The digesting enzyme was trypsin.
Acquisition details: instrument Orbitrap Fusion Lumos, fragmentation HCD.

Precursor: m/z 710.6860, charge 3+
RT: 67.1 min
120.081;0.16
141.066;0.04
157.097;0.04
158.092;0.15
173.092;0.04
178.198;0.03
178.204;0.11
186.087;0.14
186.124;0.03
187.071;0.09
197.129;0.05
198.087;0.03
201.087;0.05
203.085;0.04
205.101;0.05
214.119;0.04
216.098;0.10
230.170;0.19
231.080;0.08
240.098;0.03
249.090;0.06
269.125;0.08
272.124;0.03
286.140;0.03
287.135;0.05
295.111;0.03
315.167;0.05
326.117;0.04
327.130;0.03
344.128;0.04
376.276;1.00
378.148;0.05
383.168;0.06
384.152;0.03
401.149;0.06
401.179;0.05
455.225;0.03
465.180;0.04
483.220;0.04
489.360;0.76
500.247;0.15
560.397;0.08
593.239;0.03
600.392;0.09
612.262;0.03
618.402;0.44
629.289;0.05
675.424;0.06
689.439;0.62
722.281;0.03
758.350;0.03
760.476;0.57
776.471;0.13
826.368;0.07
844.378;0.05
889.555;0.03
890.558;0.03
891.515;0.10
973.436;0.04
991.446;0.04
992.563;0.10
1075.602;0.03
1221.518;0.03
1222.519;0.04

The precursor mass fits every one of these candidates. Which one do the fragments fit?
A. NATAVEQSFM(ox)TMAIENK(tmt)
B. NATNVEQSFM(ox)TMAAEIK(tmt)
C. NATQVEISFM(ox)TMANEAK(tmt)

(B)

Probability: 99%
Fragment annotation: [(376.276, "y1"), (489.360, "y2"), (618.402, "y3"), (689.439, "y4"), (760.476, "y5"), (891.515, "y6"), (992.563, "y7"), (186.087, "b2"), (287.135, "b3"), (401.179, "b4"), (500.247, "b5"), (629.289, "b6"), (844.378, "b8"), (991.446, "b9"), (600.392, "y3-H2O"), (1075.602, "y8-CH4SO"), (269.125, "b3-H2O"), (383.168, "b4-H2O"), (384.152, "b4-NH3"), (483.220, "b5-NH3"), (612.262, "b6-NH3"), (826.368, "b8-H2O"), (973.436, "b9-H2O"), (1221.518, "b11-H2O"), (158.092, "a2"), (173.092, "internal-AT"), (186.124, "internal-NV-CO"), (198.087, "internal-TN-H2O"), (201.087, "internal-AE"), (203.085, "internal-MA"), (214.119, "internal-NV"), (216.098, "internal-TN"), (231.080, "internal-M(ox)T-H2O"), (249.090, "internal-M(ox)T"), (272.124, "internal-AAE"), (295.111, "internal-FM(ox)"), (315.167, "internal-TNV"), (120.081, "imm(F)"), (230.170, "intact tag"), (1222.519, "b11-H2O 13C")]